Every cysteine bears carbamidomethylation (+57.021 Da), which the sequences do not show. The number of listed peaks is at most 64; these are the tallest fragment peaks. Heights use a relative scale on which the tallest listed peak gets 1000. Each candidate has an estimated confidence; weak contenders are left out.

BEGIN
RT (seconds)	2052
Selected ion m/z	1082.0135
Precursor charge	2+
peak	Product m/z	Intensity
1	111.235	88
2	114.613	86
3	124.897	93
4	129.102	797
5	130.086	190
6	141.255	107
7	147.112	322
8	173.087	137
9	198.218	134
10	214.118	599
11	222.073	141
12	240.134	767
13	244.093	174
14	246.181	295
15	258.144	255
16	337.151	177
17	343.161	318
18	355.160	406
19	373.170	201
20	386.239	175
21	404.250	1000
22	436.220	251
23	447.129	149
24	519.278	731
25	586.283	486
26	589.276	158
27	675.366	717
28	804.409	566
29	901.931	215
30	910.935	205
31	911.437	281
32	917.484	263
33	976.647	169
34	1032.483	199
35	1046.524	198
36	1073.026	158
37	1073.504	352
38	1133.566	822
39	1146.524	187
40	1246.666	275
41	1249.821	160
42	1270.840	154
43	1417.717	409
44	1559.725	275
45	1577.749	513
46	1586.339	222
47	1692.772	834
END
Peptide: VNEKN(+0.98)CGNLSEIEGVDGTVK
Match confidence: 0.99
Chemical formula: C88H147N25O36S; Calculated mass: 2162.0161 Da; Precursor mass error: -1.7 ppm; Bond coverage: 13 of 19; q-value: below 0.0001; Order not shown by the fragments: G7-L9, S10-I12, G14-V15, G17-T18
Peaks accounted for:
* 147.112 = y1
* 246.181 = y2
* 404.250 = y4
* 519.278 = y5
* 675.366 = y7
* 804.409 = y8
* 1133.566 = y11
* 1417.717 = y14
* 1577.749 = y15
* 1692.772 = y16
* 910.935 = y17(2+)
* 1032.483 = y19(2+)
* 214.118 = b2
* 343.161 = b3
* 586.283 = b5
* 129.102 = y1-H2O
* 130.086 = y1-NH3
* 386.239 = y4-H2O
* 1559.725 = y15-H2O
* 901.931 = y17-H2O(2+)
* 1073.504 = precursor-NH3(2+)
* 240.134 = internal EK-H2O
* 244.093 = internal NE
* 258.144 = internal EK
* 355.160 = internal EKN(+0.98)-H2O
* 373.170 = internal EKN(+0.98)
* 447.129 = internal N(+0.98)CGN
* 911.437 = y17(2+)+i

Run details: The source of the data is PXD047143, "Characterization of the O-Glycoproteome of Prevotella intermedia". Sample origin: Prevotella intermedia ATCC 25611 = DSM 20706. Recorded for this sample: strain: ATCC 25611. Digestion enzyme: trypsin. The instrument was Orbitrap Fusion Lumos.